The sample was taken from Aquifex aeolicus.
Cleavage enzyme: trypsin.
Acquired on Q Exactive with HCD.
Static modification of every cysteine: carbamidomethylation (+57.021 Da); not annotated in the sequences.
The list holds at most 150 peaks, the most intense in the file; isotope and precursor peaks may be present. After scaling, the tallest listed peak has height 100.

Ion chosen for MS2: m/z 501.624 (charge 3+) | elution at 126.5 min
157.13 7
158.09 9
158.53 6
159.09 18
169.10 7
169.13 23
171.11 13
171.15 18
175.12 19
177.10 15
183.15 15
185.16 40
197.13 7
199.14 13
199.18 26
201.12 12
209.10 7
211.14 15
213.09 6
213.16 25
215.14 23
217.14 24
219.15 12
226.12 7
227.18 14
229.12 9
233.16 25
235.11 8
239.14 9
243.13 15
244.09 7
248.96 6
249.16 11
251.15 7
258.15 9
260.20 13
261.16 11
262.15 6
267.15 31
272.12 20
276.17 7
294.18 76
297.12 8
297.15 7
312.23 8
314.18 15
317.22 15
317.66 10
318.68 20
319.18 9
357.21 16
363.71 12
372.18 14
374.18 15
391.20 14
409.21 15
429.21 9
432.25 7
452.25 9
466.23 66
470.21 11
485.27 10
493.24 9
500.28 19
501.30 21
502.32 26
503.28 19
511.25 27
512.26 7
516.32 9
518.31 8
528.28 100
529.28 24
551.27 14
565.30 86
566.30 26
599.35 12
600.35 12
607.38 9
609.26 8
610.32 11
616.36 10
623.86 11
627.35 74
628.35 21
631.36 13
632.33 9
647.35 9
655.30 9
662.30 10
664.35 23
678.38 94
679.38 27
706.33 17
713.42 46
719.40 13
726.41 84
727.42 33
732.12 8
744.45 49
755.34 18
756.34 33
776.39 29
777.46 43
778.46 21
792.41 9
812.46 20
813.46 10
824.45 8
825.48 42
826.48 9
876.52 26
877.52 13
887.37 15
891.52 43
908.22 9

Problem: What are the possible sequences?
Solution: KGENVVVVLVGDFK (prob. 0.99)

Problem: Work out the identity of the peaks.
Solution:
169.10 → b2-NH3
171.15 → int(VV-CO)
185.16 → int(VL-CO)
199.14 → int(VV)
213.16 → int(VL)
244.09 → int(EN)
272.12 → int(VGD)
276.17 → y2-H2O
294.18 → y2
297.15 → b3-H2O
312.23 → int(VVL)
314.18 → b6 2+
363.71 → b7 2+
391.20 → y3-H2O
409.21 → y3
429.21 → b4
466.23 → y4
500.28 → a5
511.25 → b5-NH3
512.26 → b5-NH3 isotope
528.28 → b5
529.28 → b5 isotope
565.30 → y5
566.30 → y5 isotope
599.35 → a6
610.32 → b6-NH3
627.35 → b6
628.35 → b6 isotope
678.38 → y6
679.38 → y6 isotope
726.41 → b7
727.42 → b7 isotope
777.46 → y7
778.46 → y7 isotope
825.48 → b8
826.48 → b8 isotope
876.52 → y8
877.52 → y8 isotope

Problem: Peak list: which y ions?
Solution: y2, y3, y4, y5, y6, y7 and y8.

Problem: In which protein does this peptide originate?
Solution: Processing protease (ymxG, O67945), residues 198 to 211.

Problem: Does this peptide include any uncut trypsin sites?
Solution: 1 missed, following K1.